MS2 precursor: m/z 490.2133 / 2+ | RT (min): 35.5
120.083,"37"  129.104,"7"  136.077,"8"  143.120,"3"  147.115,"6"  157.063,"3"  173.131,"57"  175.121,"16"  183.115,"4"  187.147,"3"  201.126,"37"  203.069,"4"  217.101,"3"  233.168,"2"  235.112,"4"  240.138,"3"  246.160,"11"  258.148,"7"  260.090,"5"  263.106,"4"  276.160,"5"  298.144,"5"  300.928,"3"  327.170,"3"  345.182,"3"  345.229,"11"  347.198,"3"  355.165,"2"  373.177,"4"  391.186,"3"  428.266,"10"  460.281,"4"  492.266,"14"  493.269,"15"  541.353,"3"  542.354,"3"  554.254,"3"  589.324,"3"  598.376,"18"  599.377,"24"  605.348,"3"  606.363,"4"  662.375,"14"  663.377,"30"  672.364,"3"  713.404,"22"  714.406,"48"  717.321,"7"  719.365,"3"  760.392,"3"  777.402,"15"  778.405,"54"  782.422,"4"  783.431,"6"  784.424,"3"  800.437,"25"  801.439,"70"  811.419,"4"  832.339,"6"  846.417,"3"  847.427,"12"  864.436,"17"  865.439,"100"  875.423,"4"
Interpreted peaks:
mz,ion
147.115,y1
276.160,y2
391.186,y3
554.254,y4
717.321,y5
263.106,b2
129.104,y1-H2O
258.148,y2-H2O
373.177,y3-H2O
235.112,a2
120.083,F immonium
136.077,Y immonium
Leading candidate: FDYYDEK
Confidence: 0.90
Other possibilities: nothing close
Mods: none
Monoisotopic mass: 978.3971 Da
Neutral mass: 978.412 Da
Likely interfering peptide: ISDGLM(ox)VAR, 2+, precursor 489.26. Ions: y1 175.121, b2 201.126, y2 246.160, y3 345.229, y4 492.266, y5 605.348, y6 662.375, y7 777.402, y8 864.436

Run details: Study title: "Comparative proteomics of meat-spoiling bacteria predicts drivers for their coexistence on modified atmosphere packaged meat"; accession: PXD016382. Experimental condition: material: bacterial cells; medium: meat simulation medium; time: exponential growth phase. The digesting enzyme was trypsin. Measured on Q Exactive HF-X (HCD).